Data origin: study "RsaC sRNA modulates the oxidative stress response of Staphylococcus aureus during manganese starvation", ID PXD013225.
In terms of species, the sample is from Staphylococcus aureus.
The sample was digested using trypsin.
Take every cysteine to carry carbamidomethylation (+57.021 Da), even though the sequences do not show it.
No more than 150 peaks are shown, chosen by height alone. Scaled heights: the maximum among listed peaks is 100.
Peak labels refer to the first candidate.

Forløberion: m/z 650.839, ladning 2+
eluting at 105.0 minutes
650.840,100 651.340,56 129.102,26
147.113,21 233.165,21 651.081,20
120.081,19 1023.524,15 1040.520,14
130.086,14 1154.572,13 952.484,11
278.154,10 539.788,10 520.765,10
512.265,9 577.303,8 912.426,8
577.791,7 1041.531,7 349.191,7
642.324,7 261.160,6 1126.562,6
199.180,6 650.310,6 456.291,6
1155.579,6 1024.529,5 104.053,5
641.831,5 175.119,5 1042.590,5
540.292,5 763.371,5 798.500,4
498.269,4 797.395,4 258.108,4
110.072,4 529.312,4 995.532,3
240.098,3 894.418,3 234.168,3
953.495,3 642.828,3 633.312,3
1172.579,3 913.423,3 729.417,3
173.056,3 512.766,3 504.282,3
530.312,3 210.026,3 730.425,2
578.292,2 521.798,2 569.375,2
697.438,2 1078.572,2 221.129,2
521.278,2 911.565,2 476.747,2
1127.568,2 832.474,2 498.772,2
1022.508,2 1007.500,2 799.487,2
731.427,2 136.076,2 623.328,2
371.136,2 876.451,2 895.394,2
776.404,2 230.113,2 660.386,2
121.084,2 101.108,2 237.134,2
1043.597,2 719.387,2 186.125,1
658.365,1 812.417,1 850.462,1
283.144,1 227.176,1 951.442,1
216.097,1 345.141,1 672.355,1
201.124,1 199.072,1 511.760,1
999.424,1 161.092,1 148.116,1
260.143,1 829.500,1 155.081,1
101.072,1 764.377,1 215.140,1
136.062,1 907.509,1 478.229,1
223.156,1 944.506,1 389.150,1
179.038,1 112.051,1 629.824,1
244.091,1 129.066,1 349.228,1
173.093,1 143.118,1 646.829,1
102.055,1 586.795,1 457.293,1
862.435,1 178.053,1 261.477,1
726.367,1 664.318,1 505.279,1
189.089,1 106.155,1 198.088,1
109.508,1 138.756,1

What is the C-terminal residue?
K, lysine.

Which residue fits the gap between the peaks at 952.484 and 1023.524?
Delta = 71.040; match: alanine (A) (residue mass 71.037).

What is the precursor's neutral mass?
The value is 1299.663 Da, the product of (m/z − 1.00728) and 2.

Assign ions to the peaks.
101.108 → immonium K
102.055 → immonium E
104.053 → immonium M
120.081 → immonium F
121.084 → immonium F M+1
129.102 → y1-H2O
130.086 → y1-NH3
136.076 → immonium Y
147.113 → y1
148.116 → y1 M+1
233.165 → a2
234.168 → a2 M+1
260.143 → y2-H2O
261.160 → b2
278.154 → y2
349.191 → y3
476.747 → b7++
478.229 → y4
504.282 → b4
511.760 → y8-H2O++
512.265 → b8++
512.766 → b8++ M+1
520.765 → y8++
577.303 → y9++
577.791 → b9++
578.292 → b9++ M+1
641.831 → prec-H2O++
642.324 → prec-NH3++
642.828 → prec-NH3++ M+1
650.840 → prec++
651.340 → prec++ M+1
660.386 → b5
797.395 → y6
894.418 → y7-H2O
895.394 → y7-NH3
912.426 → y7
913.423 → y7 M+1
952.484 → b7
953.495 → b7 M+1
995.532 → a8
1022.508 → y8-H2O
1023.524 → b8
1024.529 → b8 M+1
1040.520 → y8
1041.531 → y8 M+1
1154.572 → b9
1155.579 → b9 M+1

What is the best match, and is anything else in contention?
FLKDRYEAMK, 0.99